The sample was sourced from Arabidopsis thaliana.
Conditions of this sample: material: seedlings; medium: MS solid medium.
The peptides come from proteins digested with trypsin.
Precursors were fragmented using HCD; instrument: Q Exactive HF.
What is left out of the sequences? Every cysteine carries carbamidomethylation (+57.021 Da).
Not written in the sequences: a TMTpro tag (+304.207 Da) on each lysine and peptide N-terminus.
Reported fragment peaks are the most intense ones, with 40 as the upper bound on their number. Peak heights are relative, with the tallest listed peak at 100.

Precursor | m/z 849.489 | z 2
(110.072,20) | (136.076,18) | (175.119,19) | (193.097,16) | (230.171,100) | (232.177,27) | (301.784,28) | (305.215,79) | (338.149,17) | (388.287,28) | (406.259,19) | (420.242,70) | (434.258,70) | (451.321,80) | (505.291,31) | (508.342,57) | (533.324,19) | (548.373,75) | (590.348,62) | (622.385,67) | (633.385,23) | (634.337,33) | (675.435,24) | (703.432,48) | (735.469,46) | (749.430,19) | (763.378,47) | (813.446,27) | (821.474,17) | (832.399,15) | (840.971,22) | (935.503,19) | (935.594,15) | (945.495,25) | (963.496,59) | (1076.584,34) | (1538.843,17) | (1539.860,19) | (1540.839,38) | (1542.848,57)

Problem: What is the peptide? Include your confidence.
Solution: EAEESIINGK
Confidence: 90%
Alternatives: -

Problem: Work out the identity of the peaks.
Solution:
ion	m/z
y1 +K	451.321
y2 +G	508.342
y3 +N	622.385
y4 +I	735.469
y6 +SI	935.594
b1 +E	434.258
b2 +A	505.291
b3 +E	634.337
b4 +E	763.378
b6 +SI	963.496
b7 +I	1076.584
b5-H2O	832.399
a1	406.259
a6	935.503
prec-NH3++	840.971
cleaved tag	305.215

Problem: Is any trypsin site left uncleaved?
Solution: The peptide contains none.